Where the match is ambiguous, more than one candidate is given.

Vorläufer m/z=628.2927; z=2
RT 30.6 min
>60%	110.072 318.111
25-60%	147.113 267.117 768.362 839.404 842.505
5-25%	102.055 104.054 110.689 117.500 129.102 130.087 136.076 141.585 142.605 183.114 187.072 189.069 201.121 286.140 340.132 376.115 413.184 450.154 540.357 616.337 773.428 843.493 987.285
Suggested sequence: MGEVASYYAHK, probability 99%
Molecular formula: C56H82N14O17S
Mass error: +0.4 ppm
Protein match: UDP-N-acetylmuramoyl-L-alanyl-D-glutamate--2,6-diaminopimelate ligase (murE, A0AAE7PGN0)
Residues: 348-358
Taxon: Helicobacter pylori
Observed mass: 1254.571 Da
Identified fragments: 110.072 Imm-H, 318.111 b_3, 768.362 y_6, 147.113 y_1, 839.404 y_7, 129.102 y_1-18, 189.069 b_2, 286.140 int GEV, 130.087 y_1-17, 102.055 Imm-E, 187.072 int GE, 104.054 Imm-M, 136.076 Imm-Y

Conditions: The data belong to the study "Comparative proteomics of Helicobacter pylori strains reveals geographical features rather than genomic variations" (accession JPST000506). Experimental condition: organism: Helicobacter pylori. Enzyme used for proteolysis: trypsin.